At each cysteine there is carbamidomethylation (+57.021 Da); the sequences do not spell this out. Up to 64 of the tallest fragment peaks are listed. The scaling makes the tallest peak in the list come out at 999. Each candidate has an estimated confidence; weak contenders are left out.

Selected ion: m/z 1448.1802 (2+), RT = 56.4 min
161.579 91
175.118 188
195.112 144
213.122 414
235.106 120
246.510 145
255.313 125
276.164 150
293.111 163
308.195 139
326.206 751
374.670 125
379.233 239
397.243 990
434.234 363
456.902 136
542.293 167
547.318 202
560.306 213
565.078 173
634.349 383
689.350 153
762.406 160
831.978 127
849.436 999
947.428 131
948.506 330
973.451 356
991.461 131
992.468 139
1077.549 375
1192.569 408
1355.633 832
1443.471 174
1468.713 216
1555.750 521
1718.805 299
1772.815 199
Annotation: y1 175.118, b2-18 195.112, b2 213.122, internal-AY 235.106, y2 276.164, internal-YE 293.111, b3-18 308.195, b3 326.206, b4-18 379.233, b4 397.243, y4 434.234, b5-18 542.293, y5 547.318, b5 560.306, y6 634.349, b6 689.350, y7 762.406, y8 849.436, y9 948.506, b9-18 973.451, b9 991.461, b9 isotope 992.468, y10 1077.549, y11 1192.569, y12 1355.633, y13 1468.713, y14 1555.750, y15 1718.805
Interpretation: [+42.0106]-LGLAYESNTWYSLYDEVSQSLGTTR
Conf.: 0.90
Modifications: acetylation on the N-terminus
Chemical formula: C129H191N31O45
Mass error: -5.2 ppm
Intensity explained: 87%
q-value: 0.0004
Source protein: Membrane protein involved in aromatic hydrocarbon degradation (Fjoh_4941, A5FA29)
Observed mass: 2894.346 Da
Stretches of unproven order: L1-G2, S7-T9, G22-T23

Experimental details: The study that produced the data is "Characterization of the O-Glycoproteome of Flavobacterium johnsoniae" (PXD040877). Sample organism: Flavobacterium johnsoniae UW101. The sample: strain: UW101; material: soluble fraction; extract: SDS-PAGE gel bands, trypsin digest. Enzyme: trypsin. The mass spectrometer was Orbitrap Fusion Lumos.